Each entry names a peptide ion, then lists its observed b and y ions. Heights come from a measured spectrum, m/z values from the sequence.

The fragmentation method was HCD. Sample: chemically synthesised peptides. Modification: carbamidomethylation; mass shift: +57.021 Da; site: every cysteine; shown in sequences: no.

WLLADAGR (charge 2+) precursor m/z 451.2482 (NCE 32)
```text
175.119 (5) "y(1)"
232.140 (2) "y(2)"
300.171 (22) "b(2)"
303.178 (41) "y(3)"
413.255 (2) "b(3)"
418.204 (12) "y(4)"
489.242 (35) "y(5)"
602.326 (100) "y(6)"
715.410 (28) "y(7)"
```

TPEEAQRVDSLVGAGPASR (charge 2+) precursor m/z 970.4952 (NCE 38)
```text
175.119 (41) "y(1)"
199.108 (10) "b(2)"
430.241 (9) "y(4)"
457.193 (7) "b(4)"
487.262 (8) "y(5)"
615.321 (35) "y(7)"
656.289 (6) "b(6)"
714.389 (8) "y(8)"
742.402 (27) "y(15) 2+"
806.924 (32) "y(16) 2+"
812.390 (8) "b(7)"
911.458 (11) "b(8)"
914.505 (100) "y(10)"
1026.485 (45) "b(9)"
1029.532 (38) "y(11)"
1128.601 (27) "y(12)"
1382.691 (7) "b(13)"
1453.728 (7) "b(14)"
```

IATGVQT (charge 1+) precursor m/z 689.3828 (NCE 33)
```text
185.128 (30) "b(2)"
248.124 (100) "y(2)"
286.176 (26) "b(3)"
343.198 (41) "b(4)"
442.266 (44) "b(5)"
505.262 (17) "y(5)"
570.325 (16) "b(6)"
```